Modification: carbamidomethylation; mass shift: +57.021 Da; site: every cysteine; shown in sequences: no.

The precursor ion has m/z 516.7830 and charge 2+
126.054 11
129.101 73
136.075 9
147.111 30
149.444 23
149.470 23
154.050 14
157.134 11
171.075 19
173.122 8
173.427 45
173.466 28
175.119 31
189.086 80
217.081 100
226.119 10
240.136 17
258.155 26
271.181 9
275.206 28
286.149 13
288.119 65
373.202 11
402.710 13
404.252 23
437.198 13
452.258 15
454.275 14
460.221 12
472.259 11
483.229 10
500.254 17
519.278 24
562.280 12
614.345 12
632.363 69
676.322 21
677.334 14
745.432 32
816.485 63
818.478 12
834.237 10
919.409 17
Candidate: SEAIIDEKK, firm, 99%
Modifications: none | Elemental formula: C44H77N11O17 | Theoretical neutral mass: 1031.5499 Da | Mass error: +1.5 ppm | Intensity explained: 55% | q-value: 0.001 | Source protein: Multifunctional fusion protein (msrB, D5RDT2) | Observed mass: 1031.551 Da | Termini: one end was not made by the enzyme | Order taken from the database: S1-E2
Matched peaks: y1-H2O (129.101), y1 (147.111), a2 (189.086), b2 (217.081), y2 (275.206), b3 (288.119), y3 (404.252), y4 (519.278), y5-H2O (614.345), y5 (632.363), y6 (745.432), y7 (816.485)

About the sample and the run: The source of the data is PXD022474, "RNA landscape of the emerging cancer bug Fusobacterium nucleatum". Sampled organism(s): Fusobacterium nucleatum subsp. nucleatum ATCC 23726. The sample: strain: ATCC 23726. Proteins were subjected to digestion with trypsin. MS2 spectra: HCD, acquired on Orbitrap Fusion.